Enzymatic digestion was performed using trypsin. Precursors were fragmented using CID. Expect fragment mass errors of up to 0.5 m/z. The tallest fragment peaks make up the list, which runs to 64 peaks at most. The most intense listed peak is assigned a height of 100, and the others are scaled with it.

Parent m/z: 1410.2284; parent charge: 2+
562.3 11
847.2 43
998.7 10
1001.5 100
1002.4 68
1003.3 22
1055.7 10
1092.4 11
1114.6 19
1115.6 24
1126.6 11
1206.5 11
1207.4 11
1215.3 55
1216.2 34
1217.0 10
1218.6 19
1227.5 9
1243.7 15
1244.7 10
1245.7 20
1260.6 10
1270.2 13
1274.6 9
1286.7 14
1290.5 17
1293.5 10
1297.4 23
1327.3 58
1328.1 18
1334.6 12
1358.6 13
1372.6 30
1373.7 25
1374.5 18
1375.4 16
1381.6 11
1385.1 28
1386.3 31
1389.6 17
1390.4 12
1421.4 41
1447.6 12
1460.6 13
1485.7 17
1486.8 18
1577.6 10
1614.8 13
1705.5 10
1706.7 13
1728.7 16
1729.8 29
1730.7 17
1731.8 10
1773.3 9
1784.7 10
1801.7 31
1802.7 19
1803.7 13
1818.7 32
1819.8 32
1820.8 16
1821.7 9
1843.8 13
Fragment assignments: y5 (562.3), y9 (1001.5), y10 +L (1114.6), y11 +E (1243.7), y12 +E (1372.6), y13 +I (1485.7), b9 (1092.4), b10 +N (1206.5), b11 +Q (1334.6), b12 +I (1447.6), b15 +EEL (1818.7), y9 isotope (1002.4), y11 isotope (1244.7), y12 isotope (1373.7), y13 isotope (1486.8), b15 isotope (1819.8)
Sequence: NLEVLNFFN[Deamidated]NQIEELPTQISSLQK (long shot, 20%); else NLEVLNFFNN[Deamidated]QIEELPTQISSLQK (long shot, 20%); else NLEVLN[Deamidated]FFNNQIEELPTQISSLQK (long shot, 20%); else NLEVLNFFNNQ[Deamidated]IEELPTQISSLQK (long shot, 15%)